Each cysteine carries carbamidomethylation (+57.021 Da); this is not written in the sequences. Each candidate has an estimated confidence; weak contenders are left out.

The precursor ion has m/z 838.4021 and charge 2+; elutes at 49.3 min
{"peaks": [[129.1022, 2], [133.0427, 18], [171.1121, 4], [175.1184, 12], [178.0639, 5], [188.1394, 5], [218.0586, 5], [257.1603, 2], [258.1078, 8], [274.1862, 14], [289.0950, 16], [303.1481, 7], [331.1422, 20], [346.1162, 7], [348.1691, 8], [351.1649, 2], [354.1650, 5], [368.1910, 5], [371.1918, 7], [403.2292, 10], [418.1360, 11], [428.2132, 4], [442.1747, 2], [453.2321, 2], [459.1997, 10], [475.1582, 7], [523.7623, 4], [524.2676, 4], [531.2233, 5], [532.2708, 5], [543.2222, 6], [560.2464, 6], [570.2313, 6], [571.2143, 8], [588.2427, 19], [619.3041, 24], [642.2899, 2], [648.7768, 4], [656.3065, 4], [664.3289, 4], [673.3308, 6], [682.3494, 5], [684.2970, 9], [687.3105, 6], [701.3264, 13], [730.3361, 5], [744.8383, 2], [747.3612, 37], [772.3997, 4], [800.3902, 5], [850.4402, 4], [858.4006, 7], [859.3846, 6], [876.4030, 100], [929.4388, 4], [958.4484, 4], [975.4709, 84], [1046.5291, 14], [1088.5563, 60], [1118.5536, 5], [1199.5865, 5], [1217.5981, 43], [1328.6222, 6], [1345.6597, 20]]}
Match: LGCQELVEQSEEVR [0.99]
Modifications: only the fixed ones; Mass error: +0.8 ppm; Cleavages seen: 12 of 13; Measured neutral mass: 1674.790 Da; Residues whose order the peaks leave open: L1-G2
Interpreted peaks: 133.0427 = imm(C(cam)), 171.1121 = b2+, 175.1184 = y1+, 218.0586 = int GC, 257.1603 = y2-NH3+, 258.1078 = int QE, 274.1862 = y2+, 289.0950 = int CQ, 303.1481 = a3+, 331.1422 = b3+, 346.1162 = int GCQ, 371.1918 = int QEL, 403.2292 = y3+, 418.1360 = int CQE, 442.1747 = b4-NH3+, 459.1997 = b4+, 475.1582 = int GCQE, 531.2233 = int CQEL, 532.2708 = y4+, 560.2464 = a5+, 570.2313 = b5-H2O+, 571.2143 = b5-NH3+, 588.2427 = b5+, 619.3041 = y5+, 664.3289 = y11-H2O++, 673.3308 = y11++, 684.2970 = b6-NH3+, 701.3264 = b6+, 730.3361 = y6-NH3+, 744.8383 = y12-NH3++, 747.3612 = y6+, 772.3997 = a7+, 800.3902 = b7+, 858.4006 = y7-H2O+, 859.3846 = y7-NH3+, 876.4030 = y7+, 929.4388 = b8+, 958.4484 = y8-NH3+, 975.4709 = y8+, 1088.5563 = y9+, 1199.5865 = y10-H2O+, 1217.5981 = y10+, 1328.6222 = y11-NH3+, 1345.6597 = y11+

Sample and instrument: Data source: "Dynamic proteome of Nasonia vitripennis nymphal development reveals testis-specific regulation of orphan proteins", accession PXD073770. Taxon: Nasonia vitripennis. Protein digestion was performed with trypsin. The instrument in this experiment was Q Exactive HF.